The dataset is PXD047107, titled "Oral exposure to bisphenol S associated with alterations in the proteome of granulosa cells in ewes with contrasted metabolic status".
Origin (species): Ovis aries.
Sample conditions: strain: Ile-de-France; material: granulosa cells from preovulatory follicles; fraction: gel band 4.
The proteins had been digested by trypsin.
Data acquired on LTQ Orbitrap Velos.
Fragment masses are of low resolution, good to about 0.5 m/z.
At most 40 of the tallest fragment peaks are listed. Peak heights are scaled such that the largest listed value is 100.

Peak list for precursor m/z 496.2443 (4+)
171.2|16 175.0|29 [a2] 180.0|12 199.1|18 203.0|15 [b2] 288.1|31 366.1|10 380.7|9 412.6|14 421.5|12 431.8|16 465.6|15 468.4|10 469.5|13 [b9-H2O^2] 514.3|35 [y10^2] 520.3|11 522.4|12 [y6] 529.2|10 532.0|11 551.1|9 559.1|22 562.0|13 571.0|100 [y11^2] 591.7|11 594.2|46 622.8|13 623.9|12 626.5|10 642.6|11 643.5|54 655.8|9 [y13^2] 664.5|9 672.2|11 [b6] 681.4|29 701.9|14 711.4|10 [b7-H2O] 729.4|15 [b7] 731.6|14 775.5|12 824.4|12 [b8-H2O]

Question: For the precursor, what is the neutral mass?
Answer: 1980.948 Da. Working: subtract the proton mass 1.00728 from the m/z, then multiply by 4.

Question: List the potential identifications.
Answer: DSERPSGILDRFSGSSSGK, probability 99%

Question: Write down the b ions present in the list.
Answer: b2, b6 and b7.